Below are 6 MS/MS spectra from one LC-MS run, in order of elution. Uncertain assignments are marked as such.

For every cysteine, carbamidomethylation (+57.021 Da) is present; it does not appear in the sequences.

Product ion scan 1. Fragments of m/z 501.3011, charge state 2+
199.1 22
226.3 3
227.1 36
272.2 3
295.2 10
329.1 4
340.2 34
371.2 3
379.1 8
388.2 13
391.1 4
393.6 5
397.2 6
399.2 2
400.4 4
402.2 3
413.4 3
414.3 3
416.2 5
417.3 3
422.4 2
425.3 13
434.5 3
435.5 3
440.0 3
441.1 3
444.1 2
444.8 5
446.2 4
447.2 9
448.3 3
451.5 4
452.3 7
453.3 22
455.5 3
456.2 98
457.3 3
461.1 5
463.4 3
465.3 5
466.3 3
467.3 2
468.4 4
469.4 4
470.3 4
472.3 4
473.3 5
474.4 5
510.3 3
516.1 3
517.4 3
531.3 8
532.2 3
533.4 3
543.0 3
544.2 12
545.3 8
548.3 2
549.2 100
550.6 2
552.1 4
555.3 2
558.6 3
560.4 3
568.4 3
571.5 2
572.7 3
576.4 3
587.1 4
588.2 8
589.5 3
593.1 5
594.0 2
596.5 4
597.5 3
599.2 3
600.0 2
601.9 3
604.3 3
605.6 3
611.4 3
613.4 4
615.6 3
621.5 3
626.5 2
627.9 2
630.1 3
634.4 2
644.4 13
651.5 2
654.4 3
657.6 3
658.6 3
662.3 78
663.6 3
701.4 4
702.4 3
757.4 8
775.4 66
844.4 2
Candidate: LLIIGTTS[Formyl]R (prob. 60%); or LLIIGTT[Formyl]SR (prob. 25%)
What each peak is for the leading candidate: 199.1 a2+, 227.1 b2+, 340.2 b3+, 388.2 y7++, 391.1 y3+, 425.3 a4+, 453.3 b4+, 510.3 b5+, 531.3 y5-H2O+, 549.2 y5+, 611.4 b6+, 644.4 y6-H2O+, 662.3 y6+, 757.4 y7-H2O+, 775.4 y7+

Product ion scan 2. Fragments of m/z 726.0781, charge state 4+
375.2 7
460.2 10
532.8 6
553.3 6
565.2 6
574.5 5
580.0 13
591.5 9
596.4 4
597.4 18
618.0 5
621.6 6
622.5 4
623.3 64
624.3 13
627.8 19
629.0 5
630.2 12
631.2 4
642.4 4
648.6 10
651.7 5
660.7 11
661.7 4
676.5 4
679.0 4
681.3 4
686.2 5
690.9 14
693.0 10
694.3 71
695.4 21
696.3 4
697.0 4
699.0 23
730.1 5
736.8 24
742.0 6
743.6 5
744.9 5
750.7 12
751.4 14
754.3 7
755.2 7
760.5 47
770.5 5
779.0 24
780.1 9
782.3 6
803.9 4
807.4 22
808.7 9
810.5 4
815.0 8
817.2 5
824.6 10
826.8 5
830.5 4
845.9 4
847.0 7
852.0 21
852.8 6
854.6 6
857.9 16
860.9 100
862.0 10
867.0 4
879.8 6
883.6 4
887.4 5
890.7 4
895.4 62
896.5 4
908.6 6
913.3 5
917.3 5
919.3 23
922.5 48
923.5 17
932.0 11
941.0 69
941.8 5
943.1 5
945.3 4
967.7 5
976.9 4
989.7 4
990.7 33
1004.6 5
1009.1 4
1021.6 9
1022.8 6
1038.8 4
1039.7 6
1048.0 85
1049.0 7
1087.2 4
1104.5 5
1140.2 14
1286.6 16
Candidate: NHEQLEGN[Deamidated]ERYEGYCVDLAYEIAK (prob. 85%)
Monoisotopic mass: 2900.2923 Da
Share of listed intensity explained: 59%
What each peak is: 460.2 y4+, 591.5 y10++, 623.3 y5+, 624.3 y5+ isotope, 627.8 b15+++, 660.7 b16+++ or y16+++, 694.3 y6+, 695.4 y6+ isotope, 699.0 b17+++ or y17+++, 736.8 b18+++, 750.7 b12++, 751.4 b6+, 760.5 b19+++, 807.4 y7+, 852.0 b14-H2O++ or b21-H2O+++, 857.9 b21+++, 860.9 b14++, 895.4 b22+++ or a8+, 919.3 b23+++, 922.5 y8+, 932.0 b15-H2O++, 941.0 b15++, 990.7 b16++, 1004.6 y9-NH3+, 1021.6 y9+, 1022.8 y9+ isotope, 1104.5 b18++, 1140.2 b19++

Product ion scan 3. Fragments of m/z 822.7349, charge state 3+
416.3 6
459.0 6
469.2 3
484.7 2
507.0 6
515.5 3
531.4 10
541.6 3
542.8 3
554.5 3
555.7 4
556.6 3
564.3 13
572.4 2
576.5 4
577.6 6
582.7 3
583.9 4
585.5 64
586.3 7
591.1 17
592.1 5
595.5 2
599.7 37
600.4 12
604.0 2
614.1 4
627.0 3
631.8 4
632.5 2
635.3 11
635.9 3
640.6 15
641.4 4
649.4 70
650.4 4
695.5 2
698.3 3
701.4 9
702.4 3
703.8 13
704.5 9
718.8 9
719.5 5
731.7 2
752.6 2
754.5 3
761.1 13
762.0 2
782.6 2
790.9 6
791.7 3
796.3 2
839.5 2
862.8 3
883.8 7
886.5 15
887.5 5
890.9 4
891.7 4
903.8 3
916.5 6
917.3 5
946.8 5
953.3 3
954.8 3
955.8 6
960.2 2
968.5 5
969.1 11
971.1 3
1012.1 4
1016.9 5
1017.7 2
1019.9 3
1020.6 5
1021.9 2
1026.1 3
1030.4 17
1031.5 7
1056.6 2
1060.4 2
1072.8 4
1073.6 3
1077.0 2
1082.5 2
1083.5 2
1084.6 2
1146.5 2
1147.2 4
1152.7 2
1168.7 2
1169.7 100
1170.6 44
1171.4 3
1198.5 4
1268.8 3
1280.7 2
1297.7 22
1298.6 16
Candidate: RGN[Deamidated]AGDCLANPAVPWGQGIDIQR (prob. 85%)
Monoisotopic mass: 2465.1870 Da
Share of listed intensity explained: 64%
What each peak is: 416.3 y3+, 531.4 y4+, 564.3 b11++, 585.5 y10++, 591.1 b12-H2O++ or b12-NH3++, 599.7 b12++, 635.3 y11++, 640.6 b13-H2O++, 649.4 b13++, 701.4 y6+, 702.4 y6+ isotope, 718.8 y13++, 790.9 b15++, 886.5 y8+, 887.5 y8+ isotope, 916.5 b9+, 968.5 b19++, 1030.4 b10+, 1031.5 b10+ isotope, 1169.7 y10+, 1170.6 y10+ isotope, 1198.5 b12+, 1268.8 y11+, 1297.7 b13+, 1298.6 b13+ isotope

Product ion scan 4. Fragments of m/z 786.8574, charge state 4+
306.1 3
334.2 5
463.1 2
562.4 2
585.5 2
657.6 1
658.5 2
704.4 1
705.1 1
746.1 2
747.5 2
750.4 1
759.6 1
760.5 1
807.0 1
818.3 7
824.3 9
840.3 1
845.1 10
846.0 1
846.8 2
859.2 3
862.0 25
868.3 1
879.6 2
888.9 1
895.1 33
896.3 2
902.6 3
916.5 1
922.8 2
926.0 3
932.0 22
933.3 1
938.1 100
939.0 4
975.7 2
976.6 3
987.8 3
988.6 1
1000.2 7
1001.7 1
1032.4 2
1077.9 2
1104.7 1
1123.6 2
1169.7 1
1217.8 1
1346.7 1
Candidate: FWEVIS[Formyl]DEHGIDPTGTYHGDSDLQLER (prob. 40%); or FWEVISDEHGIDPT[Formyl]GTYHGDSDLQLER (prob. 20%); or FWEVISDEHGIDPTGT[Formyl]YHGDSDLQLER (prob. 15%)
What each peak is for the leading candidate: 306.1 a2+, 334.2 b2+, 463.1 b3+, 585.5 y10++, 658.5 y5+, 824.3 y22+++, 845.1 y15++, 862.0 y23+++, 895.1 y24+++, 902.6 y16++, 932.0 y25-H2O+++, 938.1 y25+++, 987.8 y18++

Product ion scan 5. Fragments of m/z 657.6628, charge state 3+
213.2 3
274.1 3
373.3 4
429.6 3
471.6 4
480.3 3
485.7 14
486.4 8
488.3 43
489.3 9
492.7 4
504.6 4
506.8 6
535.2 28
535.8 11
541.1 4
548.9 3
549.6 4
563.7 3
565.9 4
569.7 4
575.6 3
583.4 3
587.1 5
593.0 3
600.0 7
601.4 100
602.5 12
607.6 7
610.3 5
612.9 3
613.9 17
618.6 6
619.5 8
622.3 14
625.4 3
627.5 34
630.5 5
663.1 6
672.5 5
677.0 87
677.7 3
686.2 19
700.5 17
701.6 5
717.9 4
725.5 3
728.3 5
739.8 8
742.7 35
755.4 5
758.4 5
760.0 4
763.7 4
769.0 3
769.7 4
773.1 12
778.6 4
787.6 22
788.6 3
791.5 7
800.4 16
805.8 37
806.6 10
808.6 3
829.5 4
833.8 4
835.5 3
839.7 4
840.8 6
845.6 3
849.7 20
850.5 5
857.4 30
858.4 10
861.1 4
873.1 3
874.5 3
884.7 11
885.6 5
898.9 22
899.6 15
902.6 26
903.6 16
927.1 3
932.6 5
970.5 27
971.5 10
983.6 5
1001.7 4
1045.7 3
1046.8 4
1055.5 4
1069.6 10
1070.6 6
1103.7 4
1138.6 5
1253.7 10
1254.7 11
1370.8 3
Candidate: [Formyl]-GHYTEGAELVDAVLDVVR (prob. 25%); or GHYT[Formyl]EGAELVDAVLDVVR (prob. 5%)
What each peak is for the leading candidate: 274.1 y2+, 373.3 y3+, 488.3 y4+, 489.3 y4+ isotope, 583.4 y5-H2O+, 601.4 y5+, 602.5 y5+ isotope, 627.5 b12-H2O++, 677.0 b13-H2O++, 686.2 b13++, 700.5 y6+, 701.6 y6+ isotope, 742.7 b14++, 800.4 b15++, 849.7 b16++, 898.9 b17++

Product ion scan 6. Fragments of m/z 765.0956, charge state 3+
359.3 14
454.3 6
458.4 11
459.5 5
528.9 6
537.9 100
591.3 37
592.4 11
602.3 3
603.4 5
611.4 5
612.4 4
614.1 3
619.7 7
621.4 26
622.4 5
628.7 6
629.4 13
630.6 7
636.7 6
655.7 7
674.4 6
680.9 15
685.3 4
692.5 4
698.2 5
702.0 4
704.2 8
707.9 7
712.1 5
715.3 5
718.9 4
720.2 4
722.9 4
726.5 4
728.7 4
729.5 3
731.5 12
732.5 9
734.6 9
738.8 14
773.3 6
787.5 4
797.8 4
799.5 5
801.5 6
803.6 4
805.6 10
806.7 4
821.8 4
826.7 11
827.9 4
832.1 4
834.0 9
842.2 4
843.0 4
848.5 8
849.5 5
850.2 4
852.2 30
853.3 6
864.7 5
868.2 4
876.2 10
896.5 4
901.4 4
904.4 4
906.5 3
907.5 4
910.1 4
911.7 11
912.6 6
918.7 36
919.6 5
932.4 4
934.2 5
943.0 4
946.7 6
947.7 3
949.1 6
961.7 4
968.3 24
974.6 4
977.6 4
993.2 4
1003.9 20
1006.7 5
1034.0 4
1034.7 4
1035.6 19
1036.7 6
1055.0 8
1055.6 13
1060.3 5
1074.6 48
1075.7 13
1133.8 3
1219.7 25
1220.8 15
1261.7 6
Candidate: LAPPLVTLLS[Formyl]GEPEVQYVALR (prob. 70%); or LAPPLVT[Formyl]LLSGEPEVQYVALR (prob. 10%)
What each peak is for the leading candidate: 359.3 y3+, 458.4 y4+, 537.9 y9++, 591.3 b6+, 592.4 b6+ isotope, 603.4 y5-H2O+, 621.4 y5+, 622.4 y5+ isotope, 674.4 b7-H2O+, 692.5 b7+, 731.5 y6-H2O+, 801.5 y14++, 805.6 b8+, 806.7 b8+ isotope, 848.5 y7+, 849.5 y7+ isotope, 852.2 y15++, 918.7 b9+ or b17++, 968.3 b18++, 977.6 y8+, 1003.9 b19++, 1055.0 y19++, 1074.6 y9+, 1075.7 y9+ isotope, 1219.7 b12+, 1220.8 b12+ isotope

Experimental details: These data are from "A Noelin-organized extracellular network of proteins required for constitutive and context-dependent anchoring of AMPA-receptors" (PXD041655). Species listed for the study: Mus musculus and Rattus norvegicus. Conditions of this sample: method: Orbitrap Elite, nanoLC-MS/MS, CID top-10, positive; genotype: wild type; treatment: affinity purification with anti-GluA1-4 antibody mix. Digestion enzyme: trypsin. Fragmentation = CID. The fragment scans are low resolution (about ±0.5 m/z).